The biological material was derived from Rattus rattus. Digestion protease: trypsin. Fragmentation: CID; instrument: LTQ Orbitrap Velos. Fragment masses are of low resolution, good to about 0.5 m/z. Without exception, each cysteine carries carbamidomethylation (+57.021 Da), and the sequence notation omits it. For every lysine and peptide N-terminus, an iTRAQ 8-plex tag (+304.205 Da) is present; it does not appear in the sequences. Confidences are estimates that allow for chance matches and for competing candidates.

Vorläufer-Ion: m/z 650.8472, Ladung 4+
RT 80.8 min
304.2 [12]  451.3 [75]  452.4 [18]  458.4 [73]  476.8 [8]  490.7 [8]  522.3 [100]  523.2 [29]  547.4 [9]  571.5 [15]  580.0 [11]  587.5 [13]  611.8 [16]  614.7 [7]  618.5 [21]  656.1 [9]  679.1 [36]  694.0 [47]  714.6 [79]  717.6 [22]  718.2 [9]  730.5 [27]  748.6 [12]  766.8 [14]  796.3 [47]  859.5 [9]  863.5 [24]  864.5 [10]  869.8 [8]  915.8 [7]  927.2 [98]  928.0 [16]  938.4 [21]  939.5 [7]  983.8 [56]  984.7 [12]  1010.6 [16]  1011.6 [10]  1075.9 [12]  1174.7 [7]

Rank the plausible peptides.
IRELVPESQAYM[+15.9949]DLLAFER, probability 0.99

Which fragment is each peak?
y_2 = 304.2 | y_3 = 451.3 | y_3 13C = 452.4 | b_5^2 = 458.4 | y_4 = 522.3 | y_4 13C = 523.2 | b_7^2 = 571.5 | y_9^2 = 587.5 | b_9^2 = 679.1 | b_10^2 = 714.6 | y_12^2 or y_6-H2O = 730.5 | y_6 = 748.6 | b_11^2 = 796.3 | y_7 = 863.5 | y_7 13C = 864.5 | b_12^2 = 869.8 | b_5 = 915.8 | b_13^2 = 927.2 | b_14^2 = 983.8 | y_8 = 1010.6 | y_8 13C = 1011.6 | b_16^2 = 1075.9

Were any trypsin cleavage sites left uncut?
No cut occurred after R2, so the count is 1.